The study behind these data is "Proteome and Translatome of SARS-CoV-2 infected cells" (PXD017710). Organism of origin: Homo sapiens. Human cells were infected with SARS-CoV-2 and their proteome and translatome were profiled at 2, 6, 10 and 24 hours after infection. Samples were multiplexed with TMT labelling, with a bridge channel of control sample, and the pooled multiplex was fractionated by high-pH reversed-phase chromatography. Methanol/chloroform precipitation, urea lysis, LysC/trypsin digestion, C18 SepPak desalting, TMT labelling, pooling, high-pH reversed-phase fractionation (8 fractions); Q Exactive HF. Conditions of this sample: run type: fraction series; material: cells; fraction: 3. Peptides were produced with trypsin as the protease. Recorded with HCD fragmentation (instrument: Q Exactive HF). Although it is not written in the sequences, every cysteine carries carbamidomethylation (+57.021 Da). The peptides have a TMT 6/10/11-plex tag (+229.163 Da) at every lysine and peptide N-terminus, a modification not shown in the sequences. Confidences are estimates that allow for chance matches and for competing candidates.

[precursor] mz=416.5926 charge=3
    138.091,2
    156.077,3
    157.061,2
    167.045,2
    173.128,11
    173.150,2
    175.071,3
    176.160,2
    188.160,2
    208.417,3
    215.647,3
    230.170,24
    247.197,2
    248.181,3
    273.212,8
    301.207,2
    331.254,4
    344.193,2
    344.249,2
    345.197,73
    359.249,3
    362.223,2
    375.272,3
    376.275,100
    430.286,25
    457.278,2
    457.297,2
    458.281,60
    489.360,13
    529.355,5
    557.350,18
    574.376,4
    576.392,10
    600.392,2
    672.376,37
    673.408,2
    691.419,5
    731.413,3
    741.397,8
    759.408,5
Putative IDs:
#1 DIVDSIK, moderate, 70%
#2 DLVDSLK, very low, 25%
Observed mass: 1246.756 Da
Peak labels (top candidate):
  376.28 y1
  489.36 y2
  576.39 y3
  691.42 y4
  345.20 b1
  458.28 b2
  557.35 b3
  672.38 b4
  759.41 b5
  359.25 y1-NH3
  673.41 y4-H2O
  741.40 b5-H2O
  430.29 a2
  529.36 a3
  731.41 a5
  230.17 tag ion